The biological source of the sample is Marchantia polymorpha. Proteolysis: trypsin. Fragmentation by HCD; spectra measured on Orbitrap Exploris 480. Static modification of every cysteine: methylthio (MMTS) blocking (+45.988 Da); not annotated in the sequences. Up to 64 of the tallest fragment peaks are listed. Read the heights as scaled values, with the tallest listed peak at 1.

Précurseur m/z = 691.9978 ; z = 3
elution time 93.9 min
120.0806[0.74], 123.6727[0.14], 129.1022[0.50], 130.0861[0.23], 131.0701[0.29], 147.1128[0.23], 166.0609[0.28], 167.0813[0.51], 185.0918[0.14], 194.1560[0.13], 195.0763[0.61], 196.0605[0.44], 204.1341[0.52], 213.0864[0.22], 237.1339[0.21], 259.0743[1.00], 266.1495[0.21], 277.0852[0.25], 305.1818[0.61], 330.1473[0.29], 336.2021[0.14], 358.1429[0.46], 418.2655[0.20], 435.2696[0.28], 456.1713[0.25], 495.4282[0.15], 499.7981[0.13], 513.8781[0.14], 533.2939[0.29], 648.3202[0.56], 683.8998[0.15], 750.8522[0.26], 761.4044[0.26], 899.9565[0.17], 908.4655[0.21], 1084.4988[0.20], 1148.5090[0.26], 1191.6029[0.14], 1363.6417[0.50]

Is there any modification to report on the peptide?
The answer is yes: oxidation on M2.

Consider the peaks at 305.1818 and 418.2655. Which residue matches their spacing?
Gap: 113.0837 | Match: leucine or isoleucine (L/I) | Residue mass: 113.0841

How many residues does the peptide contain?
Length: 18 residues.

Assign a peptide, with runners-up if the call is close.
EM(ox)VVVHPDQDFLDDITGK (0.99)

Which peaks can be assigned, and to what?
  120.0806 imm(F)
  129.1022 y1-H2O
  130.0861 y1-NH3
  147.1128 y1
  204.1341 y2
  213.0864 b2-CH4SO
  237.1339 VH internal
  259.0743 b2-H2O
  277.0852 b2
  305.1818 y3
  336.2021 VVH internal
  358.1429 b3-H2O
  418.2655 y4
  435.2696 VVVH internal
  456.1713 PDQD internal
  533.2939 y5
  648.3202 y6
  750.8522 y13 2+
  761.4044 y7
  908.4655 y8
  1148.5090 b10-H2O
  1363.6417 y12